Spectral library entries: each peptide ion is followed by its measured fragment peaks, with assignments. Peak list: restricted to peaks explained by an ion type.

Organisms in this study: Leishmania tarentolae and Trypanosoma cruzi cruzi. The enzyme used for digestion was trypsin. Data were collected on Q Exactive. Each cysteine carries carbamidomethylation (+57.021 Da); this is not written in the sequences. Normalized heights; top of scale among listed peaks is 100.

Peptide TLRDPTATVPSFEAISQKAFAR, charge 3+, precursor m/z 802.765
167.082 -- 2.56 <PS-H2O internal>
175.119 -- 5.52 <y1>
185.092 -- 7.95 <PS internal>
187.143 -- 2.20 <a2>
215.139 -- 1.80 <b2>
216.098 -- 2.51 <SQ internal>
246.156 -- 3.05 <y2>
249.125 -- 1.75 <FE-CO internal>
277.119 -- 2.87 <FE internal>
314.150 -- 7.54 <PSF-H2O internal>
332.161 -- 3.86 <PSF internal>
333.680 -- 3.02 <b6-H2O++>
348.154 -- 3.04 <FEA internal>
371.240 -- 1.95 <b3>
378.203 -- 2.60 <b7++>
393.225 -- 7.40 <y3>
404.225 -- 9.26 <y7++>
419.724 -- 22.06 <b8-H2O++>
428.730 -- 12.78 <b8++>
460.767 -- 5.79 <y8++>
461.202 -- 20.91 <PSFE internal>
464.262 -- 20.84 <y4>
469.257 -- 9.11 <b9-H2O++>
478.263 -- 3.76 <b9++>
486.269 -- 8.57 <b4>
496.285 -- 9.71 <y9++>
532.239 -- 12.74 <PSFEA internal>
560.811 -- 2.93 <y10++>
561.306 -- 2.17 <b11-H2O++>
570.305 -- 2.27 <b11++>
592.357 -- 14.77 <y5>
634.345 -- 7.23 <y11++>
645.324 -- 1.84 <PSFEAI internal>
677.862 -- 5.90 <y12++>
684.368 -- 2.71 <b6>
717.382 -- 4.90 <y13-H2O++>
720.413 -- 14.93 <y6>
726.385 -- 60.90 <y13++>
734.875 -- 2.11 <b14-H2O++>
743.880 -- 3.37 <b14++>
755.404 -- 10.60 <b7>
789.436 -- 2.51 <y7-H2O>
797.092 -- 5.88 <precursor-NH3+++>
807.447 -- 64.35 <y7>
838.441 -- 21.07 <b8-H2O>
856.450 -- 32.97 <b8>
920.530 -- 26.30 <y8>
927.523 -- 34.47 <a9>
937.513 -- 5.03 <b9-H2O>
955.521 -- 100.00 <b9>
991.565 -- 25.79 <y9>
1120.612 -- 22.58 <y10>
1139.614 -- 6.24 <b11>
1267.689 -- 11.94 <y11>
1286.674 -- 2.98 <b12>
1354.709 -- 13.37 <y12>
1415.719 -- 7.22 <b13>
1433.751 -- 4.31 <y13-H2O>
1434.743 -- 5.26 <y13-NH3>
1451.763 -- 58.00 <y13>
Reliability: 99%

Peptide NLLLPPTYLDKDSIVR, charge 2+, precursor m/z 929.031
175.119 -- 6.20 <y1>
195.112 -- 3.11 <PP internal>
199.105 -- 2.99 <PT internal>
200.139 -- 19.81 <a2>
228.133 -- 39.40 <b2>
313.222 -- 11.88 <a3>
323.206 -- 4.44 <b3-H2O>
324.190 -- 4.70 <b3-NH3>
341.217 -- 68.26 <b3>
454.301 -- 6.34 <b4>
474.301 -- 11.51 <y4>
653.852 -- 5.22 <y11++>
654.354 -- 6.20 <y11++ isotope>
702.379 -- 53.66 <y12++>
717.422 -- 9.45 <y6>
758.922 -- 6.24 <y13++>
1209.644 -- 3.89 <y10>
1306.701 -- 12.08 <y11>
1386.723 -- 7.53 <y12-NH3>
1403.752 -- 100.00 <y12>
1516.845 -- 12.25 <y13>
Reliability: 99%

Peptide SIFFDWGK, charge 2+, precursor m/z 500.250
84.081 -- 1.61 <imm(K-NH3)>
86.097 -- 19.25 <imm(L/I)>
120.081 -- 28.27 <imm(F)>
129.102 -- 4.43 <y1-H2O>
147.112 -- 3.17 <y1>
159.091 -- 7.12 <imm(W)>
173.128 -- 100.00 <a2>
186.124 -- 1.04 <y2-H2O>
201.123 -- 12.26 <b2>
204.134 -- 10.47 <y2>
263.100 -- 1.02 <FD internal>
267.149 -- 6.43 <FF-CO internal>
274.119 -- 2.51 <DW-CO internal>
295.143 -- 2.99 <FF internal>
302.112 -- 1.87 <DW internal>
359.133 -- 1.99 <DWG internal>
372.204 -- 1.05 <y3-H2O>
390.212 -- 19.95 <y3>
410.170 -- 13.39 <FFD internal>
505.239 -- 9.00 <y4>
596.252 -- 1.31 <FFDW internal>
652.308 -- 11.60 <y5>
799.375 -- 20.36 <y6>
Reliability: 99%